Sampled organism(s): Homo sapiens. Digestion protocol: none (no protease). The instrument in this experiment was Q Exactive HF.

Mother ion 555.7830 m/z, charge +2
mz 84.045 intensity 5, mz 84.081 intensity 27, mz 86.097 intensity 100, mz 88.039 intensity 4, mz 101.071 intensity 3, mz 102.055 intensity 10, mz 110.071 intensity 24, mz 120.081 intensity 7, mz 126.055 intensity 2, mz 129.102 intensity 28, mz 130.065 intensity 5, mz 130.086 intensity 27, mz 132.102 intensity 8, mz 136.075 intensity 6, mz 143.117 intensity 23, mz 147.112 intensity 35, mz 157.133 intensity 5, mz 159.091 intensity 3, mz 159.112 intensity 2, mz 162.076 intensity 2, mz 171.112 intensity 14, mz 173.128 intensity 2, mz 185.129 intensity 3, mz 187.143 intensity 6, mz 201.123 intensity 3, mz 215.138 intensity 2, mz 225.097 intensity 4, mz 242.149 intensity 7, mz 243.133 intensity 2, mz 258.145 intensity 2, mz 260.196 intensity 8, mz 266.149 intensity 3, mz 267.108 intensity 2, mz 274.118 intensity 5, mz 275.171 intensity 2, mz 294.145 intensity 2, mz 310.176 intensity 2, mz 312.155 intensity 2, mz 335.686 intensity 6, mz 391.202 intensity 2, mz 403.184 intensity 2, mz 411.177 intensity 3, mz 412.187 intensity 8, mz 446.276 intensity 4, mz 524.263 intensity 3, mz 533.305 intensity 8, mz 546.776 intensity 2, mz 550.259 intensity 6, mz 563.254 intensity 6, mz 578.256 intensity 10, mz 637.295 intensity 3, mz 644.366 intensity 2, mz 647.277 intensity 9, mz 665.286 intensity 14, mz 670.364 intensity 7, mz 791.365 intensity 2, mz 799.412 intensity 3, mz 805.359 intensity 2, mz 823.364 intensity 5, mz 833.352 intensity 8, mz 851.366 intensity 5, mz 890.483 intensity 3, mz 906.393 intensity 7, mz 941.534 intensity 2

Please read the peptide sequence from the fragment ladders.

The neutral mass of the precursor (m/z 555.7830, 2+) is 1109.551 Da.

The y series goes from the C-terminus, and its starting value is water plus a proton (19.018):
y1 147.112: +128.094 = K
y2 260.196: +113.084 = L/I
y3 446.276: +186.080 = W
y4 533.305: +87.029 = S
y5 670.364: +137.059 = H
y6 799.412: +129.048 = E
End of the y ladder to MH+: 311.15 = a gap, not read here

With a proton (1.007) as the starting point, the b ladder from the N-terminus reads:
b(n) 312.155: +311.148 = a gap, not read here
b(n) 578.256: +266.101 = a gap (could be E + H, in either order)
b(n) 665.286: +87.030 = S
b(n) 851.366: +186.080 = W
Interval from the last b ion to the full peptide (MH+ less H2O): 241.18 = a gap (could be K + L/I, in either order)

Sequence with mass gaps: [311.148 Da]EHSWLK. L = Leu or Ile.

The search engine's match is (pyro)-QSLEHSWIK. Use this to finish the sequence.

(pyro)-QSL accounts for the 311.148 gap (calc. 311.148).
Total: 1109.551 Da calculated, 1109.551 Da from the precursor.

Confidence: very strong
Fragment annotation:
imm(L/I)	86.097
y1	147.112
y1-H2O	129.102
imm(K-NH3)	84.081
y1-NH3	130.086
imm(H)	110.071
b6	665.286
imm(E)	102.055
b5	578.256
b6-H2O	647.277
b7-H2O	833.352
y2	260.196
y4	533.305
y5	670.364
a5	550.259
y5^2	335.686
a1	84.045
internal-SW	274.118
b7	851.366
y3	446.276
internal-HS	225.097
internal-HSW	411.177
imm(Q)	101.071
imm(W)	159.091
a6	637.295
y6	799.412
internal-SL	201.123
internal-HSWI	524.263
internal-SL-CO	173.128
y6-H2O^2	391.202
internal-LE	243.133
b3	312.155
b3-H2O	294.145
internal-LE-CO	215.138
precursor-H2O^2	546.776
internal-EH	267.108